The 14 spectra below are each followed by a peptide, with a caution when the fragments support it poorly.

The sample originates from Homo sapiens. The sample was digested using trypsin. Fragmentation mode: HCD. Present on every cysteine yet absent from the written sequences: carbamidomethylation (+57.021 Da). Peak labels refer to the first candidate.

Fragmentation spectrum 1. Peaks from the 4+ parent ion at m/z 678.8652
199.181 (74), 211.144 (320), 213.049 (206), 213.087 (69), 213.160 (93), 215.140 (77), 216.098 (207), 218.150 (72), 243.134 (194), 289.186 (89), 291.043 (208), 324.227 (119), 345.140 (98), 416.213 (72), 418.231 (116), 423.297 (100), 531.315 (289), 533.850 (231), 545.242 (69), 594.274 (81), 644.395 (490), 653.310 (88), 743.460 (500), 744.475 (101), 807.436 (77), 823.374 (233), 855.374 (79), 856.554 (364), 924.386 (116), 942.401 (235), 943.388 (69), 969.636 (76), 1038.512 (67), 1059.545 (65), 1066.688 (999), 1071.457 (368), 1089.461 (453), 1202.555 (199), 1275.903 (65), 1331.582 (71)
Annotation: 1066.688: y10 | 743.460: y7 | 644.395: y6 | 1089.461: b10 | 1071.457: b10-18 | 856.554: y8 | 211.144: int PL | 531.315: y5 | 942.401: b9 | 823.374: b15^2 | 533.850: y10^2 | 216.098: int TN | 1202.555: b11 | 243.134: int LE | 324.227: int PLL | 418.231: y4 | 924.386: b9-18 | 423.297: int VPLL | 345.140: int ETN | 213.160: int LV | 289.186: y3 | 653.310: b6 | 855.374: b8 | 215.140: int LE-28 | 969.636: y9 | 218.150: y2 | 1331.582: b12 | 545.242: b10^2
Putative peptide: AVMDHVSDSFLETNVPLLVLIEAAK via the M+1 peak - 0.90

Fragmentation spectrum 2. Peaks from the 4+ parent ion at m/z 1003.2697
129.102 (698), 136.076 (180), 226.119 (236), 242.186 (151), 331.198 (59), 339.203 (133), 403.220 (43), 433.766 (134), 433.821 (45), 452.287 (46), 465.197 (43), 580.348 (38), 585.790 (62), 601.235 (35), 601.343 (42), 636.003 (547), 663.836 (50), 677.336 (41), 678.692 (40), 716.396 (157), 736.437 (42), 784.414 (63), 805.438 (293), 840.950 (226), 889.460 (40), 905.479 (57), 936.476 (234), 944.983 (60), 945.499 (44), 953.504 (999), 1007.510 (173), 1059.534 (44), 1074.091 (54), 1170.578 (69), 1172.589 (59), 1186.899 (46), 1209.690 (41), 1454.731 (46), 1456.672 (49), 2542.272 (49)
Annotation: 953.504: y17^2 | 129.102: y1-18 | 636.003: y17^3 | 805.438: y7 | 226.119: int PQ | 936.476: y8 | 840.950: y15^2 | 136.076: Y immonium | 1007.510: y9 | 716.396: y19^3 | 242.186: int LK | 339.203: int PQL | 1170.578: y10 | 784.414: y14^2 | 585.790: y10^2 | 944.983: y17-17^2 | 331.198: y3 | 1074.091: y19^2 | 663.836: y12^2 | 452.287: int PQLL | 1454.731: y13 | 403.220: y7^2 | 601.343: y5 | 678.692: y18^3 | 580.348: int PQLLQ
Putative peptide: DPN(+0.98)SPLYSVKSFEELRLKPQLLQGVYAMGFNRPSK - 0.65; alternatively DPNSPLYSVKSFEELRLKPQLLQGVYAMGFNRPSK via the M+1 peak - 0.25
The extra dalton could be deamidation or an isotope peak.

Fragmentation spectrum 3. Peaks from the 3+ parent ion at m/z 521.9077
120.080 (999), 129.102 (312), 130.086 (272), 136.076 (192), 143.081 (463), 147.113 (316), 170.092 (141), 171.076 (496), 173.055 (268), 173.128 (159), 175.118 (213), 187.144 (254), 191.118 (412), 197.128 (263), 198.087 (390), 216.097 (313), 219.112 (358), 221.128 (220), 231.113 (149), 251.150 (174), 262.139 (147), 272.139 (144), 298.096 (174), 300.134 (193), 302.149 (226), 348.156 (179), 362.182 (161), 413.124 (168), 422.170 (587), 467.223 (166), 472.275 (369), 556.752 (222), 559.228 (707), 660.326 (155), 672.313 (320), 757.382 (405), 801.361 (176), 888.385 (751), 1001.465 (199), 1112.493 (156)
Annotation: 120.080: F immonium | 888.385: y7 | 559.228: y4 | 422.170: y3 | 198.087: int SQ-18 | 672.313: y5 | 147.113: y1 | 216.097: int SQ | 129.102: y1-18 | 130.086: y1-17 | 556.752: y9-17^2 | 1001.465: y8 | 348.156: b3 | 801.361: y6 | 298.096: int HC | 251.150: int LH | 413.124: int HCD | 467.223: int SELH | 1112.493: y9-17 | 262.139: y2
Putative peptide: (+42.01)-GTFSQLSELHCDK - 0.99

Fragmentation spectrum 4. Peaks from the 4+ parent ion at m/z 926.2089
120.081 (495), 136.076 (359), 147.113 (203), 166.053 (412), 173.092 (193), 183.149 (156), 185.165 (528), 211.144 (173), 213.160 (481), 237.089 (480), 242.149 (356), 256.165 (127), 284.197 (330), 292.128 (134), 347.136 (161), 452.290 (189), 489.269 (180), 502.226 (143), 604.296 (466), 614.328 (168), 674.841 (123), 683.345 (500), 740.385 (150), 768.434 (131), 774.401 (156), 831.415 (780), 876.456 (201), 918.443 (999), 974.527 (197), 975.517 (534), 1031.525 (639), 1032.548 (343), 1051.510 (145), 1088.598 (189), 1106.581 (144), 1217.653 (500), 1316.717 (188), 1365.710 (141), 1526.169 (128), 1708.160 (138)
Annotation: 918.443: y9 | 831.415: y8 | 1031.525: y10 | 120.081: F immonium | 604.296: y5 | 136.076: Y immonium | 284.197: int VLA | 147.113: y1 | 489.269: y4 | 614.328: b6-18 | 774.401: y7 | 256.165: b3
Putative peptide: AAIQTFQNTYQVLAVTFN(+0.98)DTSDQIISGGIDNDIK - 0.25; alternatively AAIQTFQNTYQVLAVTFNDTSDQ(+0.98)IISGGIDNDIK - 0.15; alternatively AAIQTFQN(+0.98)TYQVLAVTFNDTSDQIISGGIDNDIK - 0.10; alternatively AAIQTFQNTYQ(+0.98)VLAVTFNDTSDQIISGGIDNDIK - 0.05
Localization is not certain.

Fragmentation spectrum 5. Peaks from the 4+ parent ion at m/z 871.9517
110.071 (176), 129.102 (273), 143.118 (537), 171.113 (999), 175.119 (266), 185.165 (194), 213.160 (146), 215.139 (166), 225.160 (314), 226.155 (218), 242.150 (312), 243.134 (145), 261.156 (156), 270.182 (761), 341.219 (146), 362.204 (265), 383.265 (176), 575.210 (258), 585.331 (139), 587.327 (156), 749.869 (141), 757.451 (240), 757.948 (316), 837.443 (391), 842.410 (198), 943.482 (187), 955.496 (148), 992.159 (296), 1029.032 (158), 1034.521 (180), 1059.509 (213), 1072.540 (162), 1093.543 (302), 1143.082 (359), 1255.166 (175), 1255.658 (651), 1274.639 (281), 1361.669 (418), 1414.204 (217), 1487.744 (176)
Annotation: 171.113: b2 | 270.182: b3 | 1255.658: y22^2 | 143.118: a2 | 1361.669: y12 | 837.443: y22^3 | 1143.082: y20^2 | 242.150: int IQ | 1093.543: y19^2 | 992.159: y26^3 | 1274.639: y11 | 175.119: y1 | 226.155: int PK | 1414.204: y25^2 | 1059.509: y9 | 842.410: y15^2 | 185.165: int VI-28 | 383.265: b4 | 1487.744: y26^2 | 110.071: H immonium | 1072.540: b10 | 1029.032: y18^2 | 587.327: y5 | 955.496: y17^2 | 213.160: int VI | 341.219: int VIQ | 749.869: y13^2
Putative peptide: VAVIQFSDDPKVEFLLNAHSSKDEVQ(+0.98)NAVQR - 0.90

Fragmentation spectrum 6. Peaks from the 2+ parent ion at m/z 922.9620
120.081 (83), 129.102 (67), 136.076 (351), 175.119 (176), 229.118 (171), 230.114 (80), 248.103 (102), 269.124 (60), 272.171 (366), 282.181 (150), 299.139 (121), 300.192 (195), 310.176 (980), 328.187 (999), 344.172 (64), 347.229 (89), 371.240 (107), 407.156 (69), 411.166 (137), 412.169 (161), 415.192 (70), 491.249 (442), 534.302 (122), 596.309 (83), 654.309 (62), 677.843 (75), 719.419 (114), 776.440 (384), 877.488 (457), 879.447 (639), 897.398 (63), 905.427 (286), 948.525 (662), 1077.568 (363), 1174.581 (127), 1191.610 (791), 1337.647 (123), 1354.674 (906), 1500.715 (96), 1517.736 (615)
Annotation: 328.187: b3 | 310.176: b3-18 | 1354.674: y12 | 1191.610: y11 | 948.525: y9 | 1517.736: y13 | 877.488: y8 | 491.249: b4 | 776.440: y7 | 272.171: y2 | 1077.568: y10 | 136.076: Y immonium | 300.192: a3 | 175.119: y1 | 229.118: b2 | 1174.581: y11-17 | 1337.647: y12-17 | 534.302: y4 | 719.419: y6 | 371.240: y3 | 1500.715: y13-17 | 596.309: y11^2 | 230.114: int ATG | 677.843: y12^2 | 407.156: int YNE | 897.398: b7 | 654.309: b5
Putative peptide: IN(+0.98)VYYNEATGGKYVPR - 0.99

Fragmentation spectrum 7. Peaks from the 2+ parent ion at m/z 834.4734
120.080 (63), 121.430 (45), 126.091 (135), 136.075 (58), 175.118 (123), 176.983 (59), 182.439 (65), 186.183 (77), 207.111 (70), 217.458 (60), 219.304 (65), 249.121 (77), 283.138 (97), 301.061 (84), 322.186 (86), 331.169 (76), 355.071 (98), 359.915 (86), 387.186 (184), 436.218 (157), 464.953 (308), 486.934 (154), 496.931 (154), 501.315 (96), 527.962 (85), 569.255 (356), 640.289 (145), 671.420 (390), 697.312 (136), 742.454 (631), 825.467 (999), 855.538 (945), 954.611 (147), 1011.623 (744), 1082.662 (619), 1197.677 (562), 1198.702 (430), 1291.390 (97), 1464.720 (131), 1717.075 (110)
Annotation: 825.467: prec-18^2 | 855.538: y8 | 1011.623: y10 | 742.454: y7 | 1082.662: y11 | 1197.677: y12 | 671.420: y6 | 569.255: b5-17 | 954.611: y9 | 640.289: b6-17 | 697.312: b7-17 | 175.118: y1 | 501.315: y4
Putative peptide: (+42.01)-QATKDAGVIAGLNVLR - 0.60; alternatively QATK(+42.01)DAGVIAGLNVLR - 0.35
Localization is not certain.

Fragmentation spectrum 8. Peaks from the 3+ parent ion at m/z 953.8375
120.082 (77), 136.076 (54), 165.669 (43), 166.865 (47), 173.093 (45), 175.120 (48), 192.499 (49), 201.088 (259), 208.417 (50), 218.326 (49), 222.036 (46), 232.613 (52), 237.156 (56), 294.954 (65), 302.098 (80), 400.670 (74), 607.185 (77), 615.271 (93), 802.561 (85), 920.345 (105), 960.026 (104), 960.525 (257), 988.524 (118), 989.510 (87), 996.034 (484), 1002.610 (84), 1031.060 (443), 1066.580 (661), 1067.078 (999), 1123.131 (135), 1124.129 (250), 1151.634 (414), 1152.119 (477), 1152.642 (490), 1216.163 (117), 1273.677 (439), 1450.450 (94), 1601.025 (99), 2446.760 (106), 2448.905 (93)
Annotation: 1067.078: y20^2 M+1 | 1066.580: y20^2 | 1031.060: y19^2 | 1273.677: y24^2 | 1151.634: y22^2 | 201.088: b2 | 1123.131: y21^2 | 1216.163: y23^2 | 960.026: y17^2 | 615.271: b6 | 302.098: int DEG | 120.082: F immonium | 175.120: y1 | 173.093: a2
Putative peptide: EAIDEGIAAATIFSPSRDVVVSQSQLR - 0.90

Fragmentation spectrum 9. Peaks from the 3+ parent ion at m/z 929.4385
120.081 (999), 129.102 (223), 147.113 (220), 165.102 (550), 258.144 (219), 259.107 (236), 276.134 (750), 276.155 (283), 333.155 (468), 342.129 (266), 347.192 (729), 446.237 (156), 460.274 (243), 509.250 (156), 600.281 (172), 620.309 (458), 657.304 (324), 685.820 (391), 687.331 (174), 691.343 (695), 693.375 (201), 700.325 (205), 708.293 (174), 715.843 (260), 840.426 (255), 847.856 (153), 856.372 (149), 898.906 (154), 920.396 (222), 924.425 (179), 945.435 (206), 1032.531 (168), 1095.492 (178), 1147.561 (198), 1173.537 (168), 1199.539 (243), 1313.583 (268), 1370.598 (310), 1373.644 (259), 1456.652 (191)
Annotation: 120.081: F immonium | 276.134: b2 | 347.192: y3 | 691.343: y6 | 333.155: b3 | 620.309: y5 | 685.820: b12^2 | 657.304: b11^2 | 276.155: y2 | 1313.583: b11 | 342.129: int PED | 840.426: b7 | 460.274: y4 | 1199.539: b10 | 259.107: b2-17 | 129.102: y1-18 | 147.113: y1 | 258.144: y2-18 | 945.435: y8-17 | 700.325: y12-17^2 | 693.375: b6-18 | 1456.652: y13-17 | 600.281: b10^2 | 1173.537: y10-17 | 446.237: b4 | 847.856: b15-17^2 | 856.372: b15^2
Putative peptide: FQGIKHECQANGPEDLNR(+0.98)ACIAEK - 0.60; alternatively FQGIKHECQANGPEDLN(+0.98)RACIAEK - 0.35
Localization is not certain.

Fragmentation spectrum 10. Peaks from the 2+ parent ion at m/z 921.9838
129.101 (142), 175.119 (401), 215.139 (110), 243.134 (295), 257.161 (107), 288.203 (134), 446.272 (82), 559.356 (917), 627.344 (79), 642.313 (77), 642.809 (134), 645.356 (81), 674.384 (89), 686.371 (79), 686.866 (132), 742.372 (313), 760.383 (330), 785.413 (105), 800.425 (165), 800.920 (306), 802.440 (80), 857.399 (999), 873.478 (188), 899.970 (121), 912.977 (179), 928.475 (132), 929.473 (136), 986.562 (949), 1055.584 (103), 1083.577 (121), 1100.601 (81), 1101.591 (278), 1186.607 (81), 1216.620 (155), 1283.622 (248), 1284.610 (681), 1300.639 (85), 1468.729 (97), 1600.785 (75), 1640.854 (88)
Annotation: 857.399: b7 | 986.562: y9 | 559.356: y5 | 1284.610: b11 | 175.119: y1 | 742.372: b6 | 800.920: y14^2 | 243.134: b2 | 1101.591: y10 | 873.478: y8 | 912.977: prec-18^2 | 1216.620: y11 | 642.809: b11^2 | 686.866: y12^2 | 1083.577: y10-18 | 215.139: a2 | 257.161: y2-17 | 785.413: y7-17 | 1468.729: b13 | 674.384: y6 | 446.272: y4 | 802.440: y7 | 627.344: b5
Putative peptide: LEVERDN(+0.98)LAQDLATVR - 0.99

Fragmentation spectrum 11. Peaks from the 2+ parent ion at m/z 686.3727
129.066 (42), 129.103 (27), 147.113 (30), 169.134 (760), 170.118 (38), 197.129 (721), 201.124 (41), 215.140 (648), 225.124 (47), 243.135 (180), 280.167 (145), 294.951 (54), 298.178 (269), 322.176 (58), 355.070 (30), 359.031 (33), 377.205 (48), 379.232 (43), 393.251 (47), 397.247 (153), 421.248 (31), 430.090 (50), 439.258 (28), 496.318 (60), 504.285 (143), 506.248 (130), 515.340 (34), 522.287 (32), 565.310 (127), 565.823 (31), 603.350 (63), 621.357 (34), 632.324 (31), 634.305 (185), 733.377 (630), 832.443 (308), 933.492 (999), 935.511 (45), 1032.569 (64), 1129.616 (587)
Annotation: 933.492: y8 | 169.134: int PV-28 | 197.129: int PV | 215.140: a2 | 733.377: y6 | 1129.616: y10 | 832.443: y7 | 298.178: int PVT | 634.305: y5 | 243.135: b2 | 397.247: int PVTV | 280.167: int PVT-18 | 506.248: y4 | 565.310: y10^2 | 1032.569: y9 | 496.318: int PVTVV | 322.176: b3-18 | 377.205: y3 | 225.124: b2-18 | 201.124: int VT | 621.357: b6-18 | 421.248: b4-18 | 147.113: y1 | 439.258: b4 | 129.103: y1-18
Putative peptide: EIPVTVVQETQ(+0.98)K - 0.99

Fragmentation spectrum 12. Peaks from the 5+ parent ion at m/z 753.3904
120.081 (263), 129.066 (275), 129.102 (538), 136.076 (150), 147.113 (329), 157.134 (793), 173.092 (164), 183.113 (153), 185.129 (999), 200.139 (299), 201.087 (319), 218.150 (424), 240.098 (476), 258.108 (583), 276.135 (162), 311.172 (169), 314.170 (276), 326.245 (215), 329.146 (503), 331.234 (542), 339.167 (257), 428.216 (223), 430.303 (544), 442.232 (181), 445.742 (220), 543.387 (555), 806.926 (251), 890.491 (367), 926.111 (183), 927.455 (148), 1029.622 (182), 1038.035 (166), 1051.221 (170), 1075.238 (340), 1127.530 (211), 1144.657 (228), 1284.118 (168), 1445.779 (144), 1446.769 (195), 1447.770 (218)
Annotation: 185.129: b2 | 157.134: a2 | 258.108: int EQ | 543.387: y5 | 430.303: y4 | 331.234: y3 | 129.102: y1-18 | 329.146: int AEQ | 240.098: int EQ-18 | 218.150: y2 | 147.113: y1 | 201.087: int AE | 200.139: y2-18 | 314.170: b3 | 120.081: F immonium | 428.216: int AEQV | 326.245: int IIV | 442.232: b4 | 173.092: int AE-28 | 276.135: int FQ
Putative peptide: IAEQVASFQEEKSKLDAEVSKWDDSGNDIIVLAK - 0.90

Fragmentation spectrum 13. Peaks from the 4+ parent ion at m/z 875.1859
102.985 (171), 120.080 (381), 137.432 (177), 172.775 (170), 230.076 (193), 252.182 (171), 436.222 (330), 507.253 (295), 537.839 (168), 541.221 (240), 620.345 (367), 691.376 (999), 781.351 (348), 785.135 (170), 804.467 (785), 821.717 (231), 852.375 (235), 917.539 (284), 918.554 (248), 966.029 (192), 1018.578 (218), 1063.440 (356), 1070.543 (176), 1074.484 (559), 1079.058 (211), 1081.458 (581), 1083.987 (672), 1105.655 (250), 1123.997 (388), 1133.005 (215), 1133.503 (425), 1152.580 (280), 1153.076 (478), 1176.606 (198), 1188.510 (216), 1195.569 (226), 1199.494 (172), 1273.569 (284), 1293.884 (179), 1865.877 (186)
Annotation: 691.376: y7 | 804.467: y8 | 1081.458: b9 | 1074.484: b18-18^2 | 1153.076: y21^2 M+1 | 1133.503: b19^2 M+1 | 1123.997: b19-18^2 | 120.080: F immonium | 620.345: y6 | 1063.440: b9-18 | 781.351: b6 | 436.222: y4 | 507.253: y5 | 917.539: y9 | 1152.580: y21^2 | 541.221: b9^2 | 852.375: b7 | 1018.578: y10 | 1188.510: b20-17^2 | 1133.005: b19^2 | 1079.058: y20^2 | 230.076: int ND | 1070.543: y20-17^2
Putative peptide: (+42.01)-PHDIFEANDLFENTNHTQVQSTLLALASMAK - 0.90

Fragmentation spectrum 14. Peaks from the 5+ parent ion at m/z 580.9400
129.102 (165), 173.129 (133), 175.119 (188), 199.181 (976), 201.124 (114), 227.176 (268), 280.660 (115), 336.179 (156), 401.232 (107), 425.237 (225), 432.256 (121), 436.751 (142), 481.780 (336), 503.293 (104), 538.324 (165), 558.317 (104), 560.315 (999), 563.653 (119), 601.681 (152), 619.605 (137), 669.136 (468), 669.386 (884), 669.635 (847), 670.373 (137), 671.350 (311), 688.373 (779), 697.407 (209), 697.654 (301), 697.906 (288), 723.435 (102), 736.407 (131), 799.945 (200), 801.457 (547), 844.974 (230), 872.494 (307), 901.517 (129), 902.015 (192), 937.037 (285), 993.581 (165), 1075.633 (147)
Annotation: 560.315: y5 | 199.181: a2 | 688.373: y6 | 801.457: y7 | 671.350: y6-17 | 872.494: y8 | 227.176: b2 | 799.945: y14^2 | 175.119: y1 | 538.324: b9^2 | 336.179: y6-17^2 | 1075.633: b9 | 436.751: y8^2 | 173.129: int LS-28 | 432.256: y3 | 280.660: y5^2 | 201.124: int LS | 401.232: y7^2 | 503.293: y4
Putative peptide: ILSILRHQNLLKELQDLALQGAKER via the M+1 peak - 0.80; alternatively ILSILRHQNLLKELQ(+0.98)DLALQGAKER - 0.05